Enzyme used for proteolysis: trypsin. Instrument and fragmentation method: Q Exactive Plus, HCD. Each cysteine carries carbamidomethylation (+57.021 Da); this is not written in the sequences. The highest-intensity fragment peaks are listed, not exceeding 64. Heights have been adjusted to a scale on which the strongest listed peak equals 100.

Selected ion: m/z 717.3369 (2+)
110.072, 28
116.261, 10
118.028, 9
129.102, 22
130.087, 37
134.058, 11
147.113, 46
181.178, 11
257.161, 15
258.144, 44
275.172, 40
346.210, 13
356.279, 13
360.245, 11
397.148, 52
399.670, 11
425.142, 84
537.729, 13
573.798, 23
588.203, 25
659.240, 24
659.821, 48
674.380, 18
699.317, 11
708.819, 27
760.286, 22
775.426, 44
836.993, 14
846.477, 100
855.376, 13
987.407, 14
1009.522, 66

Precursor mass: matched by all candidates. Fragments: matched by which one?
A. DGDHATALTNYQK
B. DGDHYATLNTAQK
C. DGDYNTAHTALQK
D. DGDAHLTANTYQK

Option B: DGDHYATLNTAQK. Matched b and y ion counts: 6 for A, 14 for B, 4 for C and 4 for D.

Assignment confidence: 0.99
Assigned peaks: y1 (147.113), y2 (275.172), y3 (346.210), y6 (674.380), y7 (775.426), y8 (846.477), y9 (1009.522), y10++ (573.798), y12++ (659.821), b4 (425.142), b5 (588.203), b6 (659.240), b7 (760.286), b9 (987.407), y1-H2O (129.102), y1-NH3 (130.087), y2-H2O (257.161), y2-NH3 (258.144), b8-H2O (855.376), a4 (397.148), precursor-NH3++ (708.819), immonium H (110.072)